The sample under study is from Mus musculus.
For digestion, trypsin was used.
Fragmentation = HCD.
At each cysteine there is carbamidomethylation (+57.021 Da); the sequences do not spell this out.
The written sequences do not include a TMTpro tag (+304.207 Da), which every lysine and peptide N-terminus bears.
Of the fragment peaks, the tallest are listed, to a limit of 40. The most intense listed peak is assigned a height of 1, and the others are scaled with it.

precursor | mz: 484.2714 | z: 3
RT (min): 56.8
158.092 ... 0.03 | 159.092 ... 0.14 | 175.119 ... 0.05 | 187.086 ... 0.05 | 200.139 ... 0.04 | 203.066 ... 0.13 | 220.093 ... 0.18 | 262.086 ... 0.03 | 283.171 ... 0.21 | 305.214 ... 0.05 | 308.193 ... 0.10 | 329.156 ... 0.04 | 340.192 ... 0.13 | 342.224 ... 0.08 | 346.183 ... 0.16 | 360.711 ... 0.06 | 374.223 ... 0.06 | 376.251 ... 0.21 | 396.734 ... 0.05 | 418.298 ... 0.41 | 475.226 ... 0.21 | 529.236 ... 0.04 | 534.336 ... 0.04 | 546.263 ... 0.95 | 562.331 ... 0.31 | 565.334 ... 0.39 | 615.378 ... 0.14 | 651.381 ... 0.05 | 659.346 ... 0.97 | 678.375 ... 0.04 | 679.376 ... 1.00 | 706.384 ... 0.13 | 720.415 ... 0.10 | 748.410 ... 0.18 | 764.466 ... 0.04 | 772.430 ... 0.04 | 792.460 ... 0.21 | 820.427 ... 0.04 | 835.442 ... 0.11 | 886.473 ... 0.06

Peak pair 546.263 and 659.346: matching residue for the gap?
Gap: 113.083 | Match: leucine or isoleucine (L/I) | Residue mass: 113.084

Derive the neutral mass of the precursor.
The value is 1449.792 Da, the product of (m/z − 1.00728) and 3.

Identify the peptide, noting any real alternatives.
1. LM[Oxidation]NLLAENGR | 0.99

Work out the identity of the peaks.
y1-NH3 at 158.092 | y1 at 175.119 | int. M[Oxidation]N at 262.086 | intact tag at 305.214 | y3-NH3 at 329.156 | y3 at 346.183 | b1 at 418.298 | y4 at 475.226 | y5-NH3 at 529.236 | y5 at 546.263 | b2 at 565.334 | b3-CH4SO at 615.378 | a3 at 651.381 | y6 at 659.346 | b3 at 679.376 | a4 at 764.466 | y7 at 772.430 | b4 at 792.460 | y8 at 886.473

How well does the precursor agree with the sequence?
From the calculated m/z, 484.2718, an error of -0.7 ppm follows.

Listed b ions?
b1, b2, b3 and b4.